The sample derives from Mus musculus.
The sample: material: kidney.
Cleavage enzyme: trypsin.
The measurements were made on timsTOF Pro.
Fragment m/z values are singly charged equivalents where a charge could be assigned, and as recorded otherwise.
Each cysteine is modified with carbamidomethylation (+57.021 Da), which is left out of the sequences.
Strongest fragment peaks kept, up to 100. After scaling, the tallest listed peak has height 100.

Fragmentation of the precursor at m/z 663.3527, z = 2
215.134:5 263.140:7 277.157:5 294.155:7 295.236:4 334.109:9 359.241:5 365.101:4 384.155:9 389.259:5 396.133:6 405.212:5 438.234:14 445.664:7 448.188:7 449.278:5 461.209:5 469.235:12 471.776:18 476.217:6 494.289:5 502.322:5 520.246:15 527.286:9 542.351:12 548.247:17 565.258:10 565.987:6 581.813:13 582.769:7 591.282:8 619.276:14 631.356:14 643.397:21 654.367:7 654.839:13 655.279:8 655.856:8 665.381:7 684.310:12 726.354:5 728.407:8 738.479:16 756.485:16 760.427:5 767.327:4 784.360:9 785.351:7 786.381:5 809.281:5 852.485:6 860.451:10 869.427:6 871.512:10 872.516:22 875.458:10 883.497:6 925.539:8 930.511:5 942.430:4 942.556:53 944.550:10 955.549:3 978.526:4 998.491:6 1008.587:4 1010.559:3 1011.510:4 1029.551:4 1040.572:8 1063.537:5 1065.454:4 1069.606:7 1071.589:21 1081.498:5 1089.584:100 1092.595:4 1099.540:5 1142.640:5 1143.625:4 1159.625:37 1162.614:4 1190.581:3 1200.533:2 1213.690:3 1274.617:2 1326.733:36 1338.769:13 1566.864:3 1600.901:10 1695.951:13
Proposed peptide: TILK[hydroxyisobutyryl]TLDAM[Oxidation]AF - 90%
Mods: hydroxyisobutyrylation on K4 and oxidation on M9
Formula: C60H100N12O19S
Calculated monoisotopic mass: 1324.6948 Da
Mass error: -3.0 ppm
Backbone bonds with an ion: 7 of 10
Protein: Beta-hexosaminidase subunit beta (Hexb, P20060)
Protein's organism: Mus musculus
Precursor neutral mass: 1324.691 Da
Cleavage: one end was not made by the enzyme
Order not shown by the fragments: T1-L3, A10-F11
Matched peaks: 384.155 y3 +M[Oxidation]AF, 784.360 y7, 998.491 y8 +K[hydroxyisobutyryl], 542.351 b4, 643.397 b5 +T, 756.485 b6 +L, 871.512 b7 +D, 942.556 b8 +A, 471.776 b8^2, 1089.584 b9 +M[Oxidation], 738.479 b6-18, 925.539 b8-17, 1071.589 b9-18, 631.356 precursor-64^2, 654.839 precursor-17^2